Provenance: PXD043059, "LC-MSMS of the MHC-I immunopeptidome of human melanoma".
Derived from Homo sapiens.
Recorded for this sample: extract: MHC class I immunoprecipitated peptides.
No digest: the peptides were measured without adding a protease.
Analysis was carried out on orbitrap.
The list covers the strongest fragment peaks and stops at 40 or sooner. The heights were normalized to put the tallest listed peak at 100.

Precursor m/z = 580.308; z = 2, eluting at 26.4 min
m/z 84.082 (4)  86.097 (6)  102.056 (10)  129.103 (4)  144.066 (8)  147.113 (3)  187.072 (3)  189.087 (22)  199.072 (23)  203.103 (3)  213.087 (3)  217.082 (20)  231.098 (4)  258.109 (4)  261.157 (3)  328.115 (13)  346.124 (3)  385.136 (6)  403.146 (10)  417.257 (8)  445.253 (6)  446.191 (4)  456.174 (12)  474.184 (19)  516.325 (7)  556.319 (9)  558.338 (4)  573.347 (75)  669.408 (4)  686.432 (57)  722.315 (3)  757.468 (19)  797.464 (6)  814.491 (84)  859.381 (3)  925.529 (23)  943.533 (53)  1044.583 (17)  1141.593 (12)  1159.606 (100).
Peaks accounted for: 84.082 = Imm-K-NH3; 86.097 = Imm-L/I; 102.056 = Imm-E; 129.103 = y1-H2O+; 147.113 = y1+; 187.072 = internal EG; 189.087 = a2+; 199.072 = b2-H2O+; 203.103 = internal TE-CO; 213.087 = internal TE-H2O; 217.082 = b2+; 231.098 = internal TE; 258.109 = internal EGA; 261.157 = y2+; 328.115 = b3-H2O+; 346.124 = b3+; 385.136 = b4-H2O+; 403.146 = b4+; 417.257 = y3+; 446.191 = a5+; 456.174 = b5-H2O+; 474.184 = b5+; 516.325 = y4+; 556.319 = y5-NH3+; 573.347 = y5+; 669.408 = y6-NH3+; 686.432 = y6+; 757.468 = y7+; 797.464 = y8-NH3+; 814.491 = y8+; 925.529 = y9-H2O+; 943.533 = y9+; 1044.583 = y10+; 1159.606 = p+
Sequence: DTEGAIGVRNK, confident
Modifications: none; Formula: C47H82N16O18; Calculated mass: 1158.5993 Da; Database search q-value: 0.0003; Protein match: Probable ATP-dependent RNA helicase DDX47 (DDX47, Q9H0S4); Protein's organism: Homo sapiens; Observed mass: 1158.601 Da